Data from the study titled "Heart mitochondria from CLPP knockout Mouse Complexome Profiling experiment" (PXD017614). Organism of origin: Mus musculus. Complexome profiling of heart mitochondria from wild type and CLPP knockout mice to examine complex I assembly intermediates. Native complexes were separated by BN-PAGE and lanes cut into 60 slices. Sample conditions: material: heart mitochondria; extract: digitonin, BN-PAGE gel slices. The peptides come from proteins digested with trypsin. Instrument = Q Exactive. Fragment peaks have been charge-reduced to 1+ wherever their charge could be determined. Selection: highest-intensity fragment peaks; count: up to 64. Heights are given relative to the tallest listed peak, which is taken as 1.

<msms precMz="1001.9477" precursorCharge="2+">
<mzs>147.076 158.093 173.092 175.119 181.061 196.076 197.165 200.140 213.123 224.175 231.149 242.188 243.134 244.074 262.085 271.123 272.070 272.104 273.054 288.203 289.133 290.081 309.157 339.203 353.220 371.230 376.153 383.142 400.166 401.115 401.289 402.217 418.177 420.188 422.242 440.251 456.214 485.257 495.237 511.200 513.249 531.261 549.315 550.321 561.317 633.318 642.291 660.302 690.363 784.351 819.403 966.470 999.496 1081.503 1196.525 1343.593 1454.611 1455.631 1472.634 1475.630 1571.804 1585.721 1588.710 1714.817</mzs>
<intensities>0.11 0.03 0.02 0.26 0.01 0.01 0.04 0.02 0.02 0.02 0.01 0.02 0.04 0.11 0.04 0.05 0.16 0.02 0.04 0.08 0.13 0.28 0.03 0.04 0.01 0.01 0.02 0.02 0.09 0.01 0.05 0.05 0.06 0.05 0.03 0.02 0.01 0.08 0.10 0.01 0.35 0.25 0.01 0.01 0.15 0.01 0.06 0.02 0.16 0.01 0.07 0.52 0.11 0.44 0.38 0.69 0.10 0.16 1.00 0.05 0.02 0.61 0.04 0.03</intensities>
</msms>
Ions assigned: 158.093: y1-NH3, 175.119: y1, 242.188: int. KI, 243.134: int. IE, 262.085: a2, 272.070: b2-H2O, 288.203: y2, 289.133: int. C[+57.0215]K, 290.081: b2, 353.220: int. KIE-H2O, 371.230: int. KIE, 400.166: b3-H2O, 401.289: y3, 402.217: int. C[+57.0215]KI, 418.177: b3, 513.249: b4-H2O, 531.261: b4, 561.317: y4, 642.291: b5-H2O, 660.302: b5, 690.363: y5, 819.403: y6, 966.470: y7, 1081.503: y8, 1196.525: y9, 1343.593: y10, 1472.634: y11, 1585.721: y12
Leading candidate: EC[+57.0215]KIEFDDFEEC[+57.0215]LLR (confidence 99%)
Modifications: carbamidomethylation on C2 and carbamidomethylation on C12 | Molecular formula: C86H131N21O30S2 | Error: -0.2 ppm | Share of listed intensity explained: 80% | Bonds covered: 13 of 14 | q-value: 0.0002 | Organism: Mus musculus | Precursor neutral mass: 2001.881 Da